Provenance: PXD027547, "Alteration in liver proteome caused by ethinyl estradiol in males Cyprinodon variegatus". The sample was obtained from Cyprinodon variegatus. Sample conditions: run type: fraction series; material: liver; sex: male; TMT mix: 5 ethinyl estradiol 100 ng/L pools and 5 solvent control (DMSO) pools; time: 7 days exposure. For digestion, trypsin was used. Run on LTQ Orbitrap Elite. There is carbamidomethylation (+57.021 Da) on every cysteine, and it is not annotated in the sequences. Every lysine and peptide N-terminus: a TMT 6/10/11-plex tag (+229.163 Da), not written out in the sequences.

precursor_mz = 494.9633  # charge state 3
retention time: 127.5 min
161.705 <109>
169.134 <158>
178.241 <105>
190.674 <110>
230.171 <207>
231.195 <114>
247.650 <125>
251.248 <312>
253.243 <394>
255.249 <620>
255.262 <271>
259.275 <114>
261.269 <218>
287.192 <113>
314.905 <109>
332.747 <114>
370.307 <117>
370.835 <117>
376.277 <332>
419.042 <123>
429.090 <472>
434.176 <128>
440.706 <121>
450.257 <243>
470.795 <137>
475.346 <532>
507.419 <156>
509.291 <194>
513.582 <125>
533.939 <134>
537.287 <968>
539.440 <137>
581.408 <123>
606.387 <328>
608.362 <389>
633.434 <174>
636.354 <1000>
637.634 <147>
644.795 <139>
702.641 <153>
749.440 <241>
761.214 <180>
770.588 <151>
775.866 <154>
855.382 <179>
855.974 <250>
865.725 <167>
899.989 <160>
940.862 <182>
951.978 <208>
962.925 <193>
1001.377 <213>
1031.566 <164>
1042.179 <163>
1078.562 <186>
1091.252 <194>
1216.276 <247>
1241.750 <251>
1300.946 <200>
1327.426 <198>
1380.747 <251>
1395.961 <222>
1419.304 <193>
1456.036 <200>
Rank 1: GYSVLQMVK, probability 99%
PTMs: only the fixed ones
Formula: C62[13C]8H117N13[15N]2O17S
Mass error: -0.1 ppm
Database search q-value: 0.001
Neutral mass: 1481.868 Da
Order not shown by the fragments: none
Explained peaks: y1 at 376.277, y2 at 475.346, y3 at 606.387, b1 at 287.192, b2 at 450.257, b3 at 537.287, b4 at 636.354, b5 at 749.440, a3 at 509.291, a4 at 608.362, intact tag at 230.171